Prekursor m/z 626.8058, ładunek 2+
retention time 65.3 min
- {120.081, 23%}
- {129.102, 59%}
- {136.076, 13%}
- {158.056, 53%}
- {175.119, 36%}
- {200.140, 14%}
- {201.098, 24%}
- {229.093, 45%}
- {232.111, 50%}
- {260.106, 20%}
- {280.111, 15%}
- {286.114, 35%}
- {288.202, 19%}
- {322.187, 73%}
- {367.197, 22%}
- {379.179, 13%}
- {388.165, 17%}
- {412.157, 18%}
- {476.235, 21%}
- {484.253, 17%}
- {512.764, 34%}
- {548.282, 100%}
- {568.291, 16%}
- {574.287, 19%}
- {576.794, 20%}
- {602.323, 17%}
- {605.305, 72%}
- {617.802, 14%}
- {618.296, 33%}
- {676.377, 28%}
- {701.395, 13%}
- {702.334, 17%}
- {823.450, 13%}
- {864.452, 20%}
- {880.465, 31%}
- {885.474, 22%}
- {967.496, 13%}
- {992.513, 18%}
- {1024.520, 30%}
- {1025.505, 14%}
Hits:
1) [+43.0058]-GGAGSGFKPEFR	very likely
Modifications: carbamylation on the N-terminus
Molecular formula: C55H81N17O17
Theoretical neutral mass: 1251.5996 Da
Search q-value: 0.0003
Source protein: Plectin/eS10 N-terminal domain-containing protein (NEMVEDRAFT_v1g239161, A7RLM9)
Position in protein: 138-149
Organism: Nematostella vectensis
Residues whose order the peaks leave open: P9-E10
Explained peaks:
- y4, 548.282
- y2, 322.187
- b2, 158.056
- b3, 229.093
- y1, 175.119
- b4, 286.114
- y9++, 512.764
- precursor-NH3++, 618.296
- y7, 880.465
- y9, 1024.520
- y5, 676.377
- a3, 201.098
- Imm-F, 120.081
- y11++, 576.794
- b6-H2O, 412.157
- y8++, 484.253
- precursor-H2O++, 617.802
- y6, 823.450
- y8, 967.496

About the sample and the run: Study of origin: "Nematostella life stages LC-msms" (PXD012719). organism=Nematostella vectensis. Protease for the digest: trypsin. Precursors were fragmented using HCD; instrument: Q Exactive.